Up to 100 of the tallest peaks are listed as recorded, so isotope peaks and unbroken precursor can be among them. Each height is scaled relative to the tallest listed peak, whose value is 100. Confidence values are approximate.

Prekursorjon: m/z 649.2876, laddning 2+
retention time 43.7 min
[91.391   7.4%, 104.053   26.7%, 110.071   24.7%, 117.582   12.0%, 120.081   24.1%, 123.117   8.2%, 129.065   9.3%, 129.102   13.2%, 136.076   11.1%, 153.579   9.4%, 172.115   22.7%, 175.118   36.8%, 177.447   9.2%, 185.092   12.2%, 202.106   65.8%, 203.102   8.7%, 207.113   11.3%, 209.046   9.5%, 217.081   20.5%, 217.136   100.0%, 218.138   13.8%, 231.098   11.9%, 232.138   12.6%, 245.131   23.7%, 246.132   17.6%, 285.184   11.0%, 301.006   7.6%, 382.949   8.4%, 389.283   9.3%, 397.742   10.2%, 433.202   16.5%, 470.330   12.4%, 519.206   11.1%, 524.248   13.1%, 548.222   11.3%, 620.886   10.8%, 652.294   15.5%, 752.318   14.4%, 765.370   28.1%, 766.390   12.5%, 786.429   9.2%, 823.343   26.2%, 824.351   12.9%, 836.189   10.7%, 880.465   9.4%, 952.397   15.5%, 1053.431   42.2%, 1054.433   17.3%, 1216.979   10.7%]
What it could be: {"MITEAGFDEER": 0.99}
Elemental formula: C54H84N14O21S | Monoisotopic mass: 1296.5656 Da | Error: -3.8 ppm | Intensity explained: 35% | Cleavages seen: 5 of 10 | Observed mass: 1296.561 Da | Order not shown by the fragments: M1-I2, E4-A5, G6-D8
Annotated peaks:
* 217.136 = a2
* 175.118 = y1
* 104.053 = imm M
* 120.081 = imm F
* 245.131 = b2
* 433.202 = y3
* 952.397 = y8
* 752.318 = y6
* 218.138 = a2 13C
* 231.098 = TE internal
* 129.065 = AG internal
* 203.102 = TE-CO internal

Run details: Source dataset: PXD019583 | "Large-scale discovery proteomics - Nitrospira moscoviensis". Origin (species): Nitrospira moscoviensis. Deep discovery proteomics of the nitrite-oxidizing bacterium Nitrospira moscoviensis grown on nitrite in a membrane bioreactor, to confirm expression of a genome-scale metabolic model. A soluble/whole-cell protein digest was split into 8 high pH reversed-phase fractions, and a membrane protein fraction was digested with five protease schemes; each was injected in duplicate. Sample details: run type: fraction series; strain: M-1; genome: NZ_CP011801.1; material: cells; medium: NOB mineral salts medium with nitrite; setting: membrane bioreactor, steady state; extract: soluble protein fraction, high pH reversed-phase fractionated; fraction: high pH fraction 8. Proteins were subjected to digestion with trypsin. Data acquired on Q Exactive.